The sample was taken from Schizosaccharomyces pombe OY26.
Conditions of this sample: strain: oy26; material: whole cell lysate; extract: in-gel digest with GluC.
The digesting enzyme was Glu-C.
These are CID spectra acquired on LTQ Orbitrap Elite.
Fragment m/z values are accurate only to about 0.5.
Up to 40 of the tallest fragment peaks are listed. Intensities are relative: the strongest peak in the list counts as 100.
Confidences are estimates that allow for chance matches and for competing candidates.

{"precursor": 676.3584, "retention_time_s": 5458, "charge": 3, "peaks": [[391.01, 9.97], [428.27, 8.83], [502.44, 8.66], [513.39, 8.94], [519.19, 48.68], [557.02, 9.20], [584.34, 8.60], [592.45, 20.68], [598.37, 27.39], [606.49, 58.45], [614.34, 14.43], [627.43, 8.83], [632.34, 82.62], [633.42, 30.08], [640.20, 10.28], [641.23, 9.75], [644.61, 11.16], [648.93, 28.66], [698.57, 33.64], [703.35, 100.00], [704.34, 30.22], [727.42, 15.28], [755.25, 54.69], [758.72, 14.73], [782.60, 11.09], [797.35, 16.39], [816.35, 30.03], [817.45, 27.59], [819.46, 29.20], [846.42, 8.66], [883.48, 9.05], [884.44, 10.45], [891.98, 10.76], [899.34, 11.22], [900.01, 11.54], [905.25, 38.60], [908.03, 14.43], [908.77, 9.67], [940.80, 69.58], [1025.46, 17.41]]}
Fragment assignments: 391.01: y4, 519.19: y5 +K, 632.34: y6 +L, 703.35: y7 +A, 816.35: y8 +L, 908.03: y16^2, 598.37: b5, 1025.46: b9, 513.39: b9^2, 606.49: b10^2 +W, 698.57: b12^2 +LA, 755.25: b13^2 +L, 819.46: b14^2 +K, 905.25: b16^2 +N(deam)G, 940.80: b17^2 +A, 614.34: y11-18^2 or y6-18, 633.42: y6 isotope, 704.34: y7 isotope
Putative peptide: IVQKEPSGWWLALKN(deam)GAE
Probability: 85%
Next best: something unlisted (confidence 15%)
PTMs: deamidation on N15
Formula: C94H143N23O27
Monoisotopic mass: 2026.0524 Da
Matched intensity: 71%
Backbone bonds with an ion: 10 of 17
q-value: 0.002
Source protein: Myosin-1 (myo1, Q9Y7Z8)
Position in protein: 1135-1152